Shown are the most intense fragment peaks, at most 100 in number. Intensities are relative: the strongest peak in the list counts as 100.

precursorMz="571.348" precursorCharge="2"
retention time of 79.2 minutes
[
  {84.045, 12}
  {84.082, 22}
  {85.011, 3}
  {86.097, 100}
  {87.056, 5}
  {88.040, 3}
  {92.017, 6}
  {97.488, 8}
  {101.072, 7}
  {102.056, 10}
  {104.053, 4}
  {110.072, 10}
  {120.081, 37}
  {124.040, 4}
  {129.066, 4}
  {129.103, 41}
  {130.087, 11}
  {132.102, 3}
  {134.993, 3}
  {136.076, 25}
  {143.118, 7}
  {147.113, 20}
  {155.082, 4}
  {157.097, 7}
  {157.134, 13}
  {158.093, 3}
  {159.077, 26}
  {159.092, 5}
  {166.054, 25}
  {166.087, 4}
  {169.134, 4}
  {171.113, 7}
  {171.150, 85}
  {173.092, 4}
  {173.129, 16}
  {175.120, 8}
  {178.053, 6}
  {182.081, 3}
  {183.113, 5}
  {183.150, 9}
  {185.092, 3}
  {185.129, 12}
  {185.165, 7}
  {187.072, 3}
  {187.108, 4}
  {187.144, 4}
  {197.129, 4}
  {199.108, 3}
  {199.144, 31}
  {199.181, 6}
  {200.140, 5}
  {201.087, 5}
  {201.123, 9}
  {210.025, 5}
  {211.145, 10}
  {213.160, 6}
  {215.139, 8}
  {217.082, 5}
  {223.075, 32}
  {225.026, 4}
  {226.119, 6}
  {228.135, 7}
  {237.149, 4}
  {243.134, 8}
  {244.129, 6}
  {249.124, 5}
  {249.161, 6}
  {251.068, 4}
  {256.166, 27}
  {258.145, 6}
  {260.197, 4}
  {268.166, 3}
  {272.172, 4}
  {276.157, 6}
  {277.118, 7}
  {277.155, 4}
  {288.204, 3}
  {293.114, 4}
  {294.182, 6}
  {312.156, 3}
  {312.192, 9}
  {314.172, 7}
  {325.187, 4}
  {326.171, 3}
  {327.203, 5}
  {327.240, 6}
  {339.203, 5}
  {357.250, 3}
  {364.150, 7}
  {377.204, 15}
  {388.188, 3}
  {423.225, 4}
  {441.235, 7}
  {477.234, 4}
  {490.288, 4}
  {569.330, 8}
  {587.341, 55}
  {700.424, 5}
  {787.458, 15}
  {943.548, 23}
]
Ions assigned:
y1+ +K 147.113
y2+ +E 276.157
y3+ +T 377.204
y4+ +L 490.288
y5+ +P 587.341
y6+ +L 700.424
y7+ +S 787.458
y9+ +GV 943.548
b2+ +VV 199.144
b3+ +G 256.166
y1-H2O+ 129.103
y1-NH3+ 130.087
y2-H2O+ 258.145
y5-H2O+ 569.330
a2+ 171.150
GVS-H2O internal 226.119
GVS internal 244.129
PLT-H2O internal 294.182
PLT internal 312.192
PLTE internal 441.235
imm(E-H2O) 84.045
imm(K-NH3) 84.082
imm(L/I) 86.097
imm(E) 102.056
Sequence: VVGVSLPLTEK - 99%
Modified residues: none; Chemical formula: C52H92N12O16; Calculated monoisotopic mass: 1140.6754 Da; Share of listed intensity explained: 50%; Cleavages seen: 9 of 10; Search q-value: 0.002; Neutral mass: 1140.681 Da; Residues the ladder does not order: none

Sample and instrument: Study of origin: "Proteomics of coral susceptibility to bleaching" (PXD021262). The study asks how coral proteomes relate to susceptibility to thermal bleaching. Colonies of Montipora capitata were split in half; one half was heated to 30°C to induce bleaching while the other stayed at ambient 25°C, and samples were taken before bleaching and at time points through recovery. Coral tissue and skeleton crushed, sonicated in 6 M urea, reduced (TCEP), alkylated (IAA), trypsin digested, C18 desalted with PRTC standard; 90 min 5–35% acetonitrile gradient on 40 cm C18 column, Q Exactive HF, DDA. Sample conditions: organism: Montipora capitata; material: coral tissue and skeletal matrix. Cleavage enzyme: trypsin. Method used for fragmentation: HCD.